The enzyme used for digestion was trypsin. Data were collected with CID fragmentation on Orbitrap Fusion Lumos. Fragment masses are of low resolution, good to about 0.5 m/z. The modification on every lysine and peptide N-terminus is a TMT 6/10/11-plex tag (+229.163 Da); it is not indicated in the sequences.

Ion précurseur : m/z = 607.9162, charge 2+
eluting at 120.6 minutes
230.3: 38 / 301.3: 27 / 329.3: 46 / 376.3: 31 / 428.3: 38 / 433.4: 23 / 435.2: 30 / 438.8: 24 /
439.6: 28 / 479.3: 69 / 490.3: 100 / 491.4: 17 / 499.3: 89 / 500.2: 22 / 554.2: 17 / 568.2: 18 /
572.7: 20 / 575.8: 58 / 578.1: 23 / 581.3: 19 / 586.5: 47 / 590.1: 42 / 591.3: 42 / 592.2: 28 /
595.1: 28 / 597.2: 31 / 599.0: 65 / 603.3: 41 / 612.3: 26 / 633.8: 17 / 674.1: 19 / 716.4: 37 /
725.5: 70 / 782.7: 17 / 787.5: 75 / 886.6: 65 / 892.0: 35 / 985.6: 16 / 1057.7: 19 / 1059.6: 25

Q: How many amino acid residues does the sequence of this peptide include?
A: Residues: 8.

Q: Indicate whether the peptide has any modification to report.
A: None.

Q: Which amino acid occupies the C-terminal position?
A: Lysine, written K.

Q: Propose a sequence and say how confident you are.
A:
* VVALLGGK: 0.99

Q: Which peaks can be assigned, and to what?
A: 376.3 y1, 433.4 y2, 490.3 y3, 603.3 y4, 716.4 y5, 787.5 y6, 886.6 y7, 329.3 b1, 428.3 b2, 499.3 b3, 612.3 b4, 725.5 b5, 301.3 a1, 599.0 precursor-H2O(2+), 491.4 y3 M+1, 500.2 b3 M+1

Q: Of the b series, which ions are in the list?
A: b1, b2, b3, b4 and b5.

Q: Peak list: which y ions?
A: y1, y2, y3, y4, y5, y6 and y7.

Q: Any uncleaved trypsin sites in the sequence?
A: None.